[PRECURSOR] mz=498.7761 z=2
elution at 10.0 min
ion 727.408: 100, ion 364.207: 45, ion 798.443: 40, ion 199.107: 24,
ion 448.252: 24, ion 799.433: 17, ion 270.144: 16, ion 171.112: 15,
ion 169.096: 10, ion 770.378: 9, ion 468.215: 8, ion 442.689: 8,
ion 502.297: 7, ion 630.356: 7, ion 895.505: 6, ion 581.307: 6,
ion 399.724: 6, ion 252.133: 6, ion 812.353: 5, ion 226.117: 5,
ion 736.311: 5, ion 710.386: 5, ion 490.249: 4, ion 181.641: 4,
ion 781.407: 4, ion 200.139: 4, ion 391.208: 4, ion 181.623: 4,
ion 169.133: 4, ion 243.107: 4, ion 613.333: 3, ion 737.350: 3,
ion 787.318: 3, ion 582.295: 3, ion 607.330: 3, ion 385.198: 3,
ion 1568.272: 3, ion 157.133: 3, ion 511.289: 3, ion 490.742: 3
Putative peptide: TPAPQNQIK, probability 0.99
PTMs: none
Chemical formula: C43H73N13O14
Precursor error: -2.4 ppm
Organism: Saccharomyces cerevisiae
Termini: one end was not made by the enzyme
Peak annotations:
- 169.10: int(PA)
- 171.11: a2
- 199.11: b2
- 226.12: int(PQ)
- 243.11: int(QN)
- 252.13: b3-H2O
- 270.14: b3
- 364.21: y6²⁺
- 391.21: y7-NH3²⁺
- 399.72: y7²⁺
- 448.25: y8²⁺
- 468.22: int(PQNQ)
- 502.30: y4
- 613.33: y5-NH3
- 630.36: y5
- 710.39: y6-NH3
- 727.41: y6
- 737.35: b7
- 798.44: y7
- 895.51: y8

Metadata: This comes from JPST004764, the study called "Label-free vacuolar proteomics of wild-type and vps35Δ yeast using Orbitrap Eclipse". Sample source (organism): Saccharomyces cerevisiae. Proteins were subjected to digestion with trypsin. MS instrument: Orbitrap Eclipse | fragmentation: HCD.